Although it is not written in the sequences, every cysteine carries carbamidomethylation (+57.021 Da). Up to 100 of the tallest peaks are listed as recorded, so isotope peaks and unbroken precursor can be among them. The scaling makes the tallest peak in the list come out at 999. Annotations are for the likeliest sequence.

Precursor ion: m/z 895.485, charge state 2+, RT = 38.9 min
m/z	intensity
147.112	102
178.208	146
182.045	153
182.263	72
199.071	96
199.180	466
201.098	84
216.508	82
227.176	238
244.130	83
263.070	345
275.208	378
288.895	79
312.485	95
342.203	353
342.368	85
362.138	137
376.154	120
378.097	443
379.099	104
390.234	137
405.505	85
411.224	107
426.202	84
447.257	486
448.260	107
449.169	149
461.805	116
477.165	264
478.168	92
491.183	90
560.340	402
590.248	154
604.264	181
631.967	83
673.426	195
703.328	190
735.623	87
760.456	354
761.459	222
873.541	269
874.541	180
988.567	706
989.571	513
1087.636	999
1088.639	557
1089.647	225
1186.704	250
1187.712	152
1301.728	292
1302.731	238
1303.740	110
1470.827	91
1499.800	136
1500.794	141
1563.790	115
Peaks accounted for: y1 at 147.112, a2 at 199.180, b2 at 227.176, int. DK at 244.130, int. DM(ox) at 263.070, y2 at 275.208, b3 at 342.203, int. M(ox)DV at 362.138, int. LDM(ox) at 376.154, int. DM(ox)D at 378.097, int. DM(ox)D+i at 379.099, y3 at 390.234, y4 at 447.257, y4+i at 448.260, int. DM(ox)DV at 477.165, int. DM(ox)DV+i at 478.168, int. LDM(ox)D at 491.183, y5 at 560.340, b5 at 604.264, y6 at 673.426, b6 at 703.328, y7 at 760.456, y7+i at 761.459, y8 at 873.541, y8+i at 874.541, y9 at 988.567, y9+i at 989.571, y10 at 1087.636, y10+i at 1088.639, y10+2i at 1089.647, y11 at 1186.704, y11+i at 1187.712, y12 at 1301.728, y12+i at 1302.731, y12+2i at 1303.740, y14-CH4SO at 1499.800, y14-CH4SO+i at 1500.794, y14 at 1563.790
Peptide candidates: {"LLDM(ox)DVVDISIIGDKK": "near certain, 99%"}
PTMs: oxidation on M4
Molecular formula: C78H136N18O27S
Theoretical neutral mass: 1788.9543 Da
Backbone bonds with an ion: 14 of 15
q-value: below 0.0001
Protein match: Phosphate acetyltransferase (Fjoh_3529, A5FE25)
Residues: 405-420
Species: Flavobacterium johnsoniae
Observed mass: 1788.955 Da
Order not shown by the fragments: none

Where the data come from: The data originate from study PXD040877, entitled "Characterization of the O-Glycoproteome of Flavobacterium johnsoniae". The sample is from Flavobacterium johnsoniae UW101. Sample details: strain: UW101; extract: SDS-PAGE gel bands, trypsin digest. The protein sample was treated with trypsin for digestion. The peptides were measured on Orbitrap Fusion Lumos.